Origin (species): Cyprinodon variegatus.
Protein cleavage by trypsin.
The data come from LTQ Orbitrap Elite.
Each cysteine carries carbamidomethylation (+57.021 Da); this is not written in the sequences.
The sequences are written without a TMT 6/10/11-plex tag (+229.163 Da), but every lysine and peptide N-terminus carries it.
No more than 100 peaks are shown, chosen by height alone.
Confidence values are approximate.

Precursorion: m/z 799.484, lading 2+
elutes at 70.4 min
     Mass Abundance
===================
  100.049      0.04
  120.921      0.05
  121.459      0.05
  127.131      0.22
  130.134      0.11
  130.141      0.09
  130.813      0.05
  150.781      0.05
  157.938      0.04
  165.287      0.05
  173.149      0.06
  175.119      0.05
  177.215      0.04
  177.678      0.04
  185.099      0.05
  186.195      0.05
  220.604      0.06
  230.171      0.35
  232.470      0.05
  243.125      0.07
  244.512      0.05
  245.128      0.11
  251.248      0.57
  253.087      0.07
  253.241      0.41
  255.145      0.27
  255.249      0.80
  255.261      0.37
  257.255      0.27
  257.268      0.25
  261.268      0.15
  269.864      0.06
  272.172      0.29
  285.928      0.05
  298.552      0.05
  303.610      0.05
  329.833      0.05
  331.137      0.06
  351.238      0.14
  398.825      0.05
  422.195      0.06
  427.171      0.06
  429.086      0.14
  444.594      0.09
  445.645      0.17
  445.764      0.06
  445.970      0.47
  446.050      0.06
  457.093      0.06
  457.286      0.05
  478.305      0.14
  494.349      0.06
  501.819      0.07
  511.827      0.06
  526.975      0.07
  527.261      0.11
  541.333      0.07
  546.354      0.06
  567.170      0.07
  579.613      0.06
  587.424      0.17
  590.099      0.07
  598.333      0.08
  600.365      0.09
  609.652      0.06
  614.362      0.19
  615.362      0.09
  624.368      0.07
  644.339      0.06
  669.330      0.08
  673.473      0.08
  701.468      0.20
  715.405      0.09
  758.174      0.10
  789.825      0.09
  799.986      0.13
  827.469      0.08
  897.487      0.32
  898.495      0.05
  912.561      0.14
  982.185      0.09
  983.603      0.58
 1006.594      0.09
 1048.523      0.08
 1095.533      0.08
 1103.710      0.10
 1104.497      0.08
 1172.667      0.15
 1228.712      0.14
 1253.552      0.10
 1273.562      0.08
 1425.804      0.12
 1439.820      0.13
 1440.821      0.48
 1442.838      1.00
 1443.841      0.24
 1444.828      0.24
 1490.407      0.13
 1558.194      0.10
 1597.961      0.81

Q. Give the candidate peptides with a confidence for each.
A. KNPNAPFVPR
Probability: 99%

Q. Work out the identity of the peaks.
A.
b5	983.603
tag ion	230.171
y8	897.487
y2	272.172
y2-NH3	255.145
tag reporter	127.131
b2	701.468
b7++	614.362
b1	587.424
b4	912.561
tag reporter	130.134
tag reporter	130.141
y5-NH3	598.333
a2	673.473
y1	175.119
y8 13C	898.495